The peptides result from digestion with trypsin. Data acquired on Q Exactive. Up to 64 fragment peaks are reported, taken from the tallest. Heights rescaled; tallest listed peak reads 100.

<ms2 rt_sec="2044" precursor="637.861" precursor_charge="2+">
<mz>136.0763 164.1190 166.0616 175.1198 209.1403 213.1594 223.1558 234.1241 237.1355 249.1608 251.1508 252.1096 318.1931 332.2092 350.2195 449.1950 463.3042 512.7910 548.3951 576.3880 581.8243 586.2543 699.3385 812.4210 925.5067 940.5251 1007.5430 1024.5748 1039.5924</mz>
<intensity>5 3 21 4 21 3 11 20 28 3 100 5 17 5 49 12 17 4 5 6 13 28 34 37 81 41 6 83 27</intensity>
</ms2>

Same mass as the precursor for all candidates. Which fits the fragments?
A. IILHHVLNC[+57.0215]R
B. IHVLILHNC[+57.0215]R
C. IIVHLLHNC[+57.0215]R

Choice B, IHVLILHNC[+57.0215]R. Number of matched b and y ions: 2 for A, 12 for B and 7 for C.

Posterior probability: 99%
Matched peaks: 175.1198 (y1); 449.1950 (y3); 586.2543 (y4); 699.3385 (y5); 812.4210 (y6); 925.5067 (y7); 1024.5748 (y8); 512.7910 (y8++); 251.1508 (b2); 350.2195 (b3); 463.3042 (b4); 576.3880 (b5); 1007.5430 (y8-NH3); 332.2092 (b3-H2O); 223.1558 (a2); 548.3951 (a5); 209.1403 (int HV-CO); 213.1594 (int VL); 237.1355 (int HV); 252.1096 (int HN)